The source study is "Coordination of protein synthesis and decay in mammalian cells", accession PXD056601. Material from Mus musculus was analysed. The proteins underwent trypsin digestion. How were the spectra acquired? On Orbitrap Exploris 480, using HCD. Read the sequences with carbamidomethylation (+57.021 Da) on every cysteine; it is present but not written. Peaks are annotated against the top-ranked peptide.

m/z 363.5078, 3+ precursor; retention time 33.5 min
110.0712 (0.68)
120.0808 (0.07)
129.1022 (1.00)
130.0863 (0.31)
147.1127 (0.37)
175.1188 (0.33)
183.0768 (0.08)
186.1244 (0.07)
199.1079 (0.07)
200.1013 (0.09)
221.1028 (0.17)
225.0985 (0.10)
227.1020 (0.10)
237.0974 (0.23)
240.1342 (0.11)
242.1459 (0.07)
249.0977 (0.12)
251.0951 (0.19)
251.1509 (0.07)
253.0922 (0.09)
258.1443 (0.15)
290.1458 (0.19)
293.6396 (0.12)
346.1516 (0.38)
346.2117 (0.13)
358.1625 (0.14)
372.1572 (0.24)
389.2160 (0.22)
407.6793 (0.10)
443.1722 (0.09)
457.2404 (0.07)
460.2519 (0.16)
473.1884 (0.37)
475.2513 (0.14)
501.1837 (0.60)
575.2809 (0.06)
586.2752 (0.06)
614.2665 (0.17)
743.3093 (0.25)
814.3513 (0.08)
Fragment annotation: y1 +K 147.1127 | y3 +AQ 346.2117 | y4 +E 475.2513 | b2 +[Gln->pyro-Glu]-QH 249.0977 | b4 +DH 501.1837 | b4++ 251.0951 | b5 +L 614.2665 | b6 +E 743.3093 | b6++ 372.1572 | b7 +A 814.3513 | b7++ 407.6793 | y1-H2O 129.1022 | y1-NH3 130.0863 | y2-NH3 258.1443 | y4-H2O 457.2404 | a2 221.1028 | a4 473.1884 | a5 586.2752 | internal AQ 200.1013 | internal HD-CO 225.0985 | internal HL 251.1509 | internal HD 253.0922 | H immonium 110.0712
Candidates: {"[Gln->pyro-Glu]-QHDHLEAQK": "99%"}
Molecular formula: C46H69N15O16 | Precursor mass error: -2.8 ppm | Intensity explained: 69% | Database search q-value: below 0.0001 | Protein's organism: Mus musculus | Order not fixed by the main ion series: Q1-H2, D3-H4